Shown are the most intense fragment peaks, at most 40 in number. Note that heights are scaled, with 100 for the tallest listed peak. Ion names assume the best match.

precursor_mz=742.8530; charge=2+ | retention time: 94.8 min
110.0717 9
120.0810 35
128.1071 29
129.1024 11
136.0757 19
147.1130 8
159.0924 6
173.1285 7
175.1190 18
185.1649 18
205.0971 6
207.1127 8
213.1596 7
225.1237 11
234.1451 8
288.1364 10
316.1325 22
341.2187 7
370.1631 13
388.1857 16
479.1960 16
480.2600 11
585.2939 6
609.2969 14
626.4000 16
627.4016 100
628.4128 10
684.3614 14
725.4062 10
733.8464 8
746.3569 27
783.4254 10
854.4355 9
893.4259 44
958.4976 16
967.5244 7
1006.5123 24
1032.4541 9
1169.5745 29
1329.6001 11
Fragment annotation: 175.1190 (y1 +R), 480.2600 (y4 +TFG), 609.2969 (y5 +E), 746.3569 (y6 +H), 893.4259 (y7 +F), 1006.5123 (y8 +I), 1169.5745 (y9 +Y), 585.2939 (y9^2), 1329.6001 (y10 +C[Carbamidomethyl]), 316.1325 (b2 +[Acetyl]-IC[Carbamidomethyl]), 479.1960 (b3 +Y), 128.1071 (a1), 288.1364 (a2), 733.8464 (p-H2O^2), 205.0971 (internal-FG), 110.0717 (imm(H)), 120.0810 (imm(F)), 136.0757 (imm(Y))
Suggested sequence: [Acetyl]-IC[Carbamidomethyl]YIFHETFGR
ID confidence: high, 85%
Mods: acetylation on the N-terminus and carbamidomethylation on C2; Chemical formula: C69H97N17O18S; Precursor error: -0.3 ppm; Explained intensity: 51%; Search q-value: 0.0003; Protein: Dynamin-1-like protein (Dnm1l, Q8K1M6); Organism: Mus musculus; Stretches of unproven order: T8-G10

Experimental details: Sample source (organism): Mus musculus. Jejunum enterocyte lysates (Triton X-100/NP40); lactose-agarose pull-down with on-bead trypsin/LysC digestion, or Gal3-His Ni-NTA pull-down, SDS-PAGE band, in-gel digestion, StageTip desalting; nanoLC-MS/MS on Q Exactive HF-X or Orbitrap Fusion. Experimental condition: strain: C57BL/6; material: jejunum enterocytes. Protease for the digest: trypsin. Frag. method: HCD.